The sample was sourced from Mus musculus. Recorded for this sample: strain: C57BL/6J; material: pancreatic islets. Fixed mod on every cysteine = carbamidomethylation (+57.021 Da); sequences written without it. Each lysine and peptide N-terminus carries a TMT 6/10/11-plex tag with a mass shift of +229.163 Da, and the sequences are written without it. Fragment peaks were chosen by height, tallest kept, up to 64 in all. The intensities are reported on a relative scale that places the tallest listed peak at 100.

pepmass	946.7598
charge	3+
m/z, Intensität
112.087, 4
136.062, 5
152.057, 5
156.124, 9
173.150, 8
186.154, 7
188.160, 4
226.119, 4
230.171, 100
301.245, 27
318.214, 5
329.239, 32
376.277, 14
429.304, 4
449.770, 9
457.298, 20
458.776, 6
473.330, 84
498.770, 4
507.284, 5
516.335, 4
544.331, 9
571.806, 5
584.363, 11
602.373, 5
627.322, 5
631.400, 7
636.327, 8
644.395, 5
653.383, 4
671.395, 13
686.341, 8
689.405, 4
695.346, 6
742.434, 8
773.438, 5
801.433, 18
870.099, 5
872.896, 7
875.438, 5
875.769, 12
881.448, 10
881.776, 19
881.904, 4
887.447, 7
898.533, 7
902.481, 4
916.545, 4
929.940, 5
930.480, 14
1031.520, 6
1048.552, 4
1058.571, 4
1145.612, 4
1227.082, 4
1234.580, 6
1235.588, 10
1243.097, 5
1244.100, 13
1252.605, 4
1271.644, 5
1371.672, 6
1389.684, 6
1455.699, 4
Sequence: VQSQEETRS[Phospho]DEEDRAS[Phospho]EPK (90%) / VQSQEET[Phospho]RSDEEDRAS[Phospho]EPK (10%)
The fragments leave the site open.
PTMs: phosphorylation on S9 and phosphorylation on S16
Elemental formula: C103[13C]8H184N30[15N]2O50P2
Calculated monoisotopic mass: 2837.2523 Da
Precursor error: +1.8 ppm
Cleavages seen: 9 of 18
From protein: Zinc finger CCCH domain-containing protein 18 (Zc3h18, Q0P678)
Position in protein: 56-74
Organism: Mus musculus
Observed mass: 2837.258 Da
Marked peaks under the best match: 112.087 (R-NH3 immonium); 230.171 (whole tag); 301.245 (a1); 329.239 (b1); 376.277 (y1); 429.304 (a2); 449.770 (y6-H3PO4²⁺); 457.298 (b2); 473.330 (y2); 507.284 (y7-H3PO4²⁺); 516.335 (a3); 544.331 (b3); 571.806 (y8-H3PO4²⁺); 584.363 (y3-H2O); 602.373 (y3); 636.327 (y9-H3PO4²⁺); 671.395 (y4-H3PO4); 686.341 (b10-H3PO4²⁺); 742.434 (y5-H3PO4); 773.438 (a5); 801.433 (b5); 872.896 (b13-H3PO4²⁺); 898.533 (y6-H3PO4); 902.481 (a6); 930.480 (b6); 1031.520 (b7); 1271.644 (y9-H3PO4); 1371.672 (b10-H3PO4)